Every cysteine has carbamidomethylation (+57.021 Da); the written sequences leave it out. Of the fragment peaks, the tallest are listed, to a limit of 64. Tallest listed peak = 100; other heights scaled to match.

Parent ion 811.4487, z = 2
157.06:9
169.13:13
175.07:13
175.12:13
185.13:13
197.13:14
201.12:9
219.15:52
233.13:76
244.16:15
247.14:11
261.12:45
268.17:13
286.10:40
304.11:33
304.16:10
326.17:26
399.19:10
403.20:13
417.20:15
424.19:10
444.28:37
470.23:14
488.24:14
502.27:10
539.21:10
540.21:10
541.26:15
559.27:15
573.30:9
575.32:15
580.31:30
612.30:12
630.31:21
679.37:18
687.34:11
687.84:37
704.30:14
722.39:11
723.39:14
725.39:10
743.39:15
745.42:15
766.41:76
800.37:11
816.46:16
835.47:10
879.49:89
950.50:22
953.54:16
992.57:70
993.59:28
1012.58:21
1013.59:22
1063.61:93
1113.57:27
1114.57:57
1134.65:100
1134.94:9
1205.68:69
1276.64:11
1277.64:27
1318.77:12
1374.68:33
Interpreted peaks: 175.12 -> y1 +R, 304.16 -> y2 +E, 580.31 -> y4 +YL, 679.37 -> y5 +V, 766.41 -> y6 +S, 879.49 -> y7 +L, 992.57 -> y8 +L, 1063.61 -> y9 +A, 1134.65 -> y10 +A, 1205.68 -> y11 +A, 1318.77 -> y12 +L, 175.07 -> b2 +SS, 304.11 -> b3 +E, 417.20 -> b4 +L, 488.24 -> b5 +A, 559.27 -> b6 +A, 630.31 -> b7 +A, 743.39 -> b8 +L, 157.06 -> b2-H2O, 286.10 -> b3-H2O, 399.19 -> b4-H2O, 470.23 -> b5-H2O, 541.26 -> b6-H2O, 612.30 -> b7-H2O, 725.39 -> b8-H2O, 185.13 -> int. LA, 201.12 -> int. LS
Sequence: SSELAAALLSVYLER
P(correct): 0.90
Other contenders: n/a
Modifications: none
Matched intensity: 52%
Observed mass: 1620.883 Da
Order not shown by the fragments: Y12-L13
Another precursor seems to contribute: FVPYYDLFMPSLK, 2+, precursor 810.41. Ions: 247.14 -> b2, 444.28 -> y4, 575.32 -> y5, 835.47 -> y7, 950.50 -> y8, 1113.57 -> y9

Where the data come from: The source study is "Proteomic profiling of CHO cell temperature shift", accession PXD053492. Origin (species): Cricetulus griseus. Sample conditions: strain: CHO-K1 (monoclonal antibody producing); material: cells; medium: SFM-II; treatment: temperature shift to 31 °C. The protease here was trypsin. MS/MS on Orbitrap Eclipse, fragmentation by HCD.